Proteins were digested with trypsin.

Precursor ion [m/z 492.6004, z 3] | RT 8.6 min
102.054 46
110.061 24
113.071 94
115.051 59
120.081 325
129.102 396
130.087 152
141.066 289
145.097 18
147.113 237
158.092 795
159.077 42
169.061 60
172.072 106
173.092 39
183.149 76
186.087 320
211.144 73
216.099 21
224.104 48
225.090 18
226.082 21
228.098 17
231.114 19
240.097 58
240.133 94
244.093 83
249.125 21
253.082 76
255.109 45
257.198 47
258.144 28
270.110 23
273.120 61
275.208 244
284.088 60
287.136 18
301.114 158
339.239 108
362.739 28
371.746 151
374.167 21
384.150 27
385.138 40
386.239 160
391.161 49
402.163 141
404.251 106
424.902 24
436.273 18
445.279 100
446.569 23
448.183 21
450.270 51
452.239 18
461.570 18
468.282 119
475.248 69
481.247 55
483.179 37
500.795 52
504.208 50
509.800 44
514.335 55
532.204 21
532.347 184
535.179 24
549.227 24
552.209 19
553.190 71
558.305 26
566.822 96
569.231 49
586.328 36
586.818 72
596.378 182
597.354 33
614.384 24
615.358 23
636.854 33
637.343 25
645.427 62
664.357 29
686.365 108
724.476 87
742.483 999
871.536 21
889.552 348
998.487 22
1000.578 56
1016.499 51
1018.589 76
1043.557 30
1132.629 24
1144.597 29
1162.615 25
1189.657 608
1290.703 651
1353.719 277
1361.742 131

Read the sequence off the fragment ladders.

Charge 3+ and m/z 492.6004 put the neutral mass of the precursor at 1474.779 Da.

The y series is read from the C-terminus and starts from water plus a proton (19.018):
y1 147.113: +128.095 = K
y2 275.208: +128.095 = K
y3 404.251: +129.043 = E
y4 532.347: +128.096 = K
y5 645.427: +113.080 = L/I
y6 742.483: +97.056 = P
y7 889.552: +147.069 = F
y8 1018.589: +129.037 = E
y9 1132.629: +114.040 = N
y10 1189.657: +57.028 = G
y11 1290.703: +101.046 = T
y12 1361.742: +71.039 = A
MH+ minus the last y ion: 114.04 = N

b series from the N-terminal end, starting value H+ (1.007):
b2 186.087: +185.080 = possibly A + N, or G + Q (order not shown)
b3 287.136: +101.049 = T

The peptide matched here is NATGNEFPIKEKK; its mass is calculated as 1474.778 Da. The masses do not tell L from I, so that choice is not read from the ladders.

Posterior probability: 99%
Fragment assignments: 147.113 y1 +K; 275.208 y2 +K; 404.251 y3 +E; 532.347 y4 +K; 645.427 y5 +I; 742.483 y6 +P; 371.746 y6^2; 889.552 y7 +F; 445.279 y7^2; 1018.589 y8 +E; 509.800 y8^2; 1132.629 y9 +N; 566.822 y9^2; 1189.657 y10 +G; 1290.703 y11 +T; 1361.742 y12 +A; 186.087 b2 +NA; 287.136 b3 +T; 129.102 y1-H2O; 130.087 y1-NH3; 257.198 y2-H2O; 386.239 y3-H2O; 514.335 y4-H2O; 724.476 y6-H2O; 362.739 y6-H2O^2; 871.536 y7-H2O; 436.273 y7-H2O^2; 1000.578 y8-H2O; 500.795 y8-H2O^2; 558.305 y9-NH3^2; 586.328 y10-H2O^2; 586.818 y10-NH3^2; 636.854 y11-H2O^2; 637.343 y11-NH3^2; 169.061 b2-NH3; 270.110 b3-NH3; 569.231 b6-H2O; 158.092 a2; 141.066 int TG-H2O; 145.097 int AT-CO; 159.077 int TG; 172.072 int GN; 173.092 int AT; 183.149 int PI-CO; 211.144 int PI; 216.099 int NE-CO; 226.082 int NE-H2O; 240.133 int KE-H2O; 244.093 int NE; 255.109 int TGN-H2O; 258.144 int KE; 273.120 int TGN; 301.114 int GNE; 339.239 int PIK; 391.161 int NEF; 402.163 int TGNE; 448.183 int GNEF; 468.282 int PIKE; 596.378 int PIKEK; 102.054 imm E; 120.081 imm F